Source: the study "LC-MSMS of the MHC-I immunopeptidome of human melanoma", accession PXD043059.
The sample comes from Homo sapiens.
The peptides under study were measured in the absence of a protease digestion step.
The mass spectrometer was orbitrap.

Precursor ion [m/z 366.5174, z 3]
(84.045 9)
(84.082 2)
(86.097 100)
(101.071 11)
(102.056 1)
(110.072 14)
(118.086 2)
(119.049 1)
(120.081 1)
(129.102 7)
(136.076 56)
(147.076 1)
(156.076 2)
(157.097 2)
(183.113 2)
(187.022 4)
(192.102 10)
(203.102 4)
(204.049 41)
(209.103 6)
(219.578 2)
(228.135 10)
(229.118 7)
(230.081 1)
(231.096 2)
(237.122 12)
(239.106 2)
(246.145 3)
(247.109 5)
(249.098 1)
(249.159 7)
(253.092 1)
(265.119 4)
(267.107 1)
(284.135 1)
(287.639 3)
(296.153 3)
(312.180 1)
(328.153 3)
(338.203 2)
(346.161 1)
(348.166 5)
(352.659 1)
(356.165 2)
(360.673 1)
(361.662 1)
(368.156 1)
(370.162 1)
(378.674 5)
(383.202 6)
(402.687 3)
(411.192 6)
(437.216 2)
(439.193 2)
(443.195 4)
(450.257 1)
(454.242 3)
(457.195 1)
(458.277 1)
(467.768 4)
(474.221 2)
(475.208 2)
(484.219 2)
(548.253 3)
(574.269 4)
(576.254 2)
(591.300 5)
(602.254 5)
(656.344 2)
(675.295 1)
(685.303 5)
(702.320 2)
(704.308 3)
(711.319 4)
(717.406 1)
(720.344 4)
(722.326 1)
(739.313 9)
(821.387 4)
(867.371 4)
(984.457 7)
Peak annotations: {"y1 +V": 118.086, "y2 +Q": 246.145, "y3 +H": 383.202, "y3++": 192.102, "y4 +A": 454.242, "y5 +H": 591.300, "y5++": 296.153, "y6 +E": 720.344, "y6++": 360.673, "y7 +T": 821.387, "y7++": 411.192, "y8 +Y": 984.457, "y2-H2O": 228.135, "y2-NH3": 229.118, "y4-NH3": 437.216, "y5-NH3": 574.269, "y5-NH3++": 287.639, "y6-H2O": 702.320, "y7-NH3++": 402.687, "y8-NH3++": 484.219, "a2": 249.159, "TE-CO internal": 203.102, "HA internal": 209.103, "TE internal": 231.096, "YT-CO internal": 237.122, "YT-H2O internal": 247.109, "EH-H2O internal": 249.098, "YT internal": 265.119, "EH internal": 267.107, "HAH internal": 346.161, "TEH internal": 368.156, "TEHA internal": 439.193, "HAHQ internal": 474.221, "EHAH internal": 475.208, "immonium E-H2O": 84.045, "immonium L/I": 86.097, "immonium Q": 101.071, "immonium E": 102.056, "immonium H": 110.072, "immonium Y": 136.076}
Match: IYTEHAHQV (0.99)
Modifications: none
Chemical formula: C49H72N14O15
Monoisotopic mass: 1096.5302 Da
Precursor error: +0.2 ppm
Explained intensity: 70%
Cleavages seen: 8 of 8
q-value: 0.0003